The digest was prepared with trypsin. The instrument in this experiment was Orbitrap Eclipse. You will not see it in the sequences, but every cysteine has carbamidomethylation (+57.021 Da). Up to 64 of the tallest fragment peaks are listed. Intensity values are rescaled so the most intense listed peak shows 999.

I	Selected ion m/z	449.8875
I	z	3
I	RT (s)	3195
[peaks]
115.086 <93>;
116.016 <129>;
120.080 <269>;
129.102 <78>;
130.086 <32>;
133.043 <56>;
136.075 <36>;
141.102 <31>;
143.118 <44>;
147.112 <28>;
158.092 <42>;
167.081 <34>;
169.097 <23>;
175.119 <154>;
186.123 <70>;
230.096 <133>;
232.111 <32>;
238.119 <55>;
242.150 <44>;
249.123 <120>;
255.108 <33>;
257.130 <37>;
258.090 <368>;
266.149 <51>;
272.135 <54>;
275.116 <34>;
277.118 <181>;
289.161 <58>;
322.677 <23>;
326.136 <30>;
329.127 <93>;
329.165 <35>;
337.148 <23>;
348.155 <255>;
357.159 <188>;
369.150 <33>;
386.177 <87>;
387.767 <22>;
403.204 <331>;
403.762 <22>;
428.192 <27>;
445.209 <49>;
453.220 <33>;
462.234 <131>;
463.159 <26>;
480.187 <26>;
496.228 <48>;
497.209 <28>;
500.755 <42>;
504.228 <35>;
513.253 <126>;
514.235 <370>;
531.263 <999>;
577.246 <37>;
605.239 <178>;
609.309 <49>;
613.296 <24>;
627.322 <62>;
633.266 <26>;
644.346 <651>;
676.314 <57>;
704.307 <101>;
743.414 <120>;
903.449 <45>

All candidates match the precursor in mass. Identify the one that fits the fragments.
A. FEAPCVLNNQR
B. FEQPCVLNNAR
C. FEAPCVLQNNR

C. b and y ion matches: 12 for A, 2 for B and 14 for C.

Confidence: 0.99
Interpreted peaks: 120.080 -> Imm-F, 133.043 -> Imm-C(cam), 141.102 -> internal AP-CO, 158.092 -> y1-NH3, 169.097 -> internal AP, 175.119 -> y1, 230.096 -> internal PC-CO, 242.150 -> internal LQ, 249.123 -> a2, 258.090 -> internal PC, 272.135 -> y2-NH3, 277.118 -> b2, 289.161 -> y2, 322.677 -> y5^2+, 329.127 -> internal APC, 348.155 -> b3, 357.159 -> internal PCV, 386.177 -> y3-NH3, 403.204 -> y3, 428.192 -> internal APCV, 445.209 -> b4, 500.755 -> y8^2+, 513.253 -> y4-H2O, 514.235 -> y4-NH3, 531.263 -> y4, 577.246 -> a5, 605.239 -> b5, 627.322 -> y5-NH3, 644.346 -> y5, 676.314 -> a6, 704.307 -> b6, 743.414 -> y6, 903.449 -> y7